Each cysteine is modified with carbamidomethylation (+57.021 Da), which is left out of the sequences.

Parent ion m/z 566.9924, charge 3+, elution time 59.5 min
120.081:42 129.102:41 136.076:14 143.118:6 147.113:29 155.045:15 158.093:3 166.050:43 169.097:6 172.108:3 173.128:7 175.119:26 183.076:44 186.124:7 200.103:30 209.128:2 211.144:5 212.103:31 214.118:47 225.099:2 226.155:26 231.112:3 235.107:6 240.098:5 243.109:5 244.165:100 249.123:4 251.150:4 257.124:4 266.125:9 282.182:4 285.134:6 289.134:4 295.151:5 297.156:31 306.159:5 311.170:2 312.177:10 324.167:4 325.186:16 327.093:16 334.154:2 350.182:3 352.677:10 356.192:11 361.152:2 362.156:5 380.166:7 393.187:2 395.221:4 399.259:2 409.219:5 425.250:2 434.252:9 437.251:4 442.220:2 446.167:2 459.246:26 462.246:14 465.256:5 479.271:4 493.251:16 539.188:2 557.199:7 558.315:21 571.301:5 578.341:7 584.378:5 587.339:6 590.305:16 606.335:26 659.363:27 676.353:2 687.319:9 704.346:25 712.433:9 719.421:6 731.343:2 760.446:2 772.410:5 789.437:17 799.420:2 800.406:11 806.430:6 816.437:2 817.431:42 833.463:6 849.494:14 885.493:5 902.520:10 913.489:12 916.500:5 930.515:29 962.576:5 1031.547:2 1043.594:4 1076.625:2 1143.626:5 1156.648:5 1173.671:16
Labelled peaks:
* 147.113 = y1 +K
* 244.165 = y2 +P
* 584.378 = y5 +NLL
* 712.433 = y6 +Q
* 849.494 = y7 +H
* 425.250 = y7++
* 962.576 = y8 +I
* 1076.625 = y9 +N
* 1173.671 = y10 +P
* 587.339 = y10++
* 200.103 = b2 +AQ
* 257.124 = b3 +G
* 129.102 = y1-H2O
* 226.155 = y2-H2O
* 1156.648 = y10-NH3
* 183.076 = b2-NH3
* 240.098 = b3-NH3
* 172.108 = a2
* 214.118 = int. GGV
* 243.109 = int. QGG
* 325.186 = int. LPN
* 356.192 = int. QNL
* 380.166 = int. HQN
* 462.246 = int. PNIH
* 493.251 = int. NIHQ
* 590.305 = int. PNIHQ
* 704.346 = int. PNIHQN
First choice: AQGGVLPNIHQNLLPK 0.98
Modifications: none
Molecular formula: C76H127N23O21
Precursor error: -1.4 ppm
Intensity explained: 42%
Observed mass: 1697.955 Da
Cleavage: one end was not made by the enzyme
Stretches of unproven order: A1-Q2, G4-L6, N12-L14

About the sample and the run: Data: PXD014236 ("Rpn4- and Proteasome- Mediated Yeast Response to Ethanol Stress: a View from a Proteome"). The analysed material came from Saccharomyces cerevisiae. Experimental condition: medium: YPD. Digested with trypsin. Instrument of acquisition: Q Exactive HF.